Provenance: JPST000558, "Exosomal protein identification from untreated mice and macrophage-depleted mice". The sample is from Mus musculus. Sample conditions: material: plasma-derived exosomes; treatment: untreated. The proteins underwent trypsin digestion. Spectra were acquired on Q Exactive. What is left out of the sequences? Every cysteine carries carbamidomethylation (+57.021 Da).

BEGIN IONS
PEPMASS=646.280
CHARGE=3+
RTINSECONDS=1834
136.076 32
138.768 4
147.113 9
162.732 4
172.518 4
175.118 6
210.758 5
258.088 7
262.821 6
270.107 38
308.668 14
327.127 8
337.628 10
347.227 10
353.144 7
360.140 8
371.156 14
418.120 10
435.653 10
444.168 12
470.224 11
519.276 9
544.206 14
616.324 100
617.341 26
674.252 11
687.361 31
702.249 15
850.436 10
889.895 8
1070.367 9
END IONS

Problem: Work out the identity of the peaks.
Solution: 147.113 [y1 +K]; 347.227 [y3 +TV]; 519.276 [y5 +GD]; 616.324 [y6 +P]; 308.668 [y6++]; 687.361 [y7 +A]; 850.436 [y8 +Y]; 258.088 [b2 +CP]; 418.120 [b3 +C]; 702.249 [b5 +FH]; 444.168 [b7++ +QG]; 544.206 [b9++ +AE]; 435.653 [b7-NH3++]; 1070.367 [b9-NH3]; 674.252 [a5]; 270.107 [internal PGD]; 371.156 [internal PGDT]; 470.224 [internal PGDTV]; 136.076 [imm. Y]

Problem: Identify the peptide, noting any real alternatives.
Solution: CPCFHQGAEYAPGDTVK
Conf.: secure, 99%
Alternatives: nothing close

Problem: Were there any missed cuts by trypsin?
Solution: No, none.

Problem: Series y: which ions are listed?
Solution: y1, y3, y5, y6, y7 and y8.